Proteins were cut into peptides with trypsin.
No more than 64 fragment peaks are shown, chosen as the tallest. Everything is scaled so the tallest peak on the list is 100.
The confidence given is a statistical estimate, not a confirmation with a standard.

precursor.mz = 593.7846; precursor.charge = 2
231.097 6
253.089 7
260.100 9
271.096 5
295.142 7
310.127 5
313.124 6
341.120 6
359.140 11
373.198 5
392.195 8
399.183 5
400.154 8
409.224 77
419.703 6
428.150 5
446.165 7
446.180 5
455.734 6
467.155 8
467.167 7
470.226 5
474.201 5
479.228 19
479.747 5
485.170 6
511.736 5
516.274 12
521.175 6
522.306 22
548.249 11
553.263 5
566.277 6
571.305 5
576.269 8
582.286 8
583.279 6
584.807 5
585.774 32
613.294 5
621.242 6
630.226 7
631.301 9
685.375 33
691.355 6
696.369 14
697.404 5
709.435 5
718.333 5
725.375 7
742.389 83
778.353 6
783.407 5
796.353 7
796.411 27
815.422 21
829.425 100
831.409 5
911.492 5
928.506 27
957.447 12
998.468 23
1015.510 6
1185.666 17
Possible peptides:
- GNWSGYLPHR (very strong)
Modified residues: none
Elemental formula: C54H75N17O14
Calculated monoisotopic mass: 1185.5679 Da
Precursor error: -11.2 ppm
Intensity explained: 46%
Bonds covered: 6 of 9
Order not fixed by the main ion series: G1-N2, P8-R10
Assignments:
409.224,y3
522.306,y4
685.375,y5
742.389,y6
829.425,y7
1015.510,y8
778.353,b7
392.195,y3-NH3
725.375,y6-NH3
998.468,y8-NH3
341.120,b3-NH3
428.150,b4-NH3
485.170,b5-NH3